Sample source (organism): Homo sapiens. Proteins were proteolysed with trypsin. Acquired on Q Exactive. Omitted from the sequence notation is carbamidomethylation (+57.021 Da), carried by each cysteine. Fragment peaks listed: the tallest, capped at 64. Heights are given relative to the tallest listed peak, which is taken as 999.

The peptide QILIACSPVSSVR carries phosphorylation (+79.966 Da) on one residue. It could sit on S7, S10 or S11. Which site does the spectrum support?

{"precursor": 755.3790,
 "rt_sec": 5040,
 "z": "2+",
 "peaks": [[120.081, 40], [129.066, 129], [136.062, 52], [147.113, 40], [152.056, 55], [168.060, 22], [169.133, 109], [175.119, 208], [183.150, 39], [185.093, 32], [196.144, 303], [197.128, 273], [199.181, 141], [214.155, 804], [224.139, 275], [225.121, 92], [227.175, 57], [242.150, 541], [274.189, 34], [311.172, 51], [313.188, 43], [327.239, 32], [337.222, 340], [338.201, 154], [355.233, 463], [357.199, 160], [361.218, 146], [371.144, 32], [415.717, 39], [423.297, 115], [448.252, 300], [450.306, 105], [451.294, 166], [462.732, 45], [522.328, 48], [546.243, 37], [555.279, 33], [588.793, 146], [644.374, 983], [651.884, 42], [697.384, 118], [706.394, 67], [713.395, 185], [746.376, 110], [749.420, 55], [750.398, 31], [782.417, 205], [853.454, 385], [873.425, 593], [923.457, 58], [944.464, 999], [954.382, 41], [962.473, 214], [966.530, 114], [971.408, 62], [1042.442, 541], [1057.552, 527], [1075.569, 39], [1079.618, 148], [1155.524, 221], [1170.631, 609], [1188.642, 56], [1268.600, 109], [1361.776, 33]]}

Site = S7; peptide = QILIACS(+79.97)PVSSVR. ion(s): y4 at 448.252 and y6 at 644.374 | fits: S7 | does not fit: S10. What is seen for y3 at 361.218, y4 at 448.252 and y6 at 644.374 fits S7 and does not fit S11.

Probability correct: 99%
Fragment ions: y9-H3PO4 = 944.464, y6 = 644.374, a2 = 214.155, y11-H3PO4 = 1170.631, y8-H3PO4 = 873.425, b2 = 242.150, y9 = 1042.442, y10-H3PO4 = 1057.552, b3 = 355.233, b3-H2O = 337.222, y4 = 448.252, b2-H2O = 224.139, internal PV = 197.128, y10 = 1155.524, y1 = 175.119, y7-H3PO4 = 713.395, b4-NH3 = 451.294, y7-H3PO4^2 = 357.199, b3-NH3 = 338.201, y3 = 361.218, internal IL-CO = 199.181, precursor-H2O^2 = 746.376, internal PV-CO = 169.133, y11 = 1268.600, b4-H2O = 450.306, b2-NH3 = 225.121, precursor-H3PO4^2 = 706.394, y8 = 971.408, internal IL = 227.175, b5-NH3 = 522.328, y8-NH3 = 954.382, y2 = 274.189, a3 = 327.239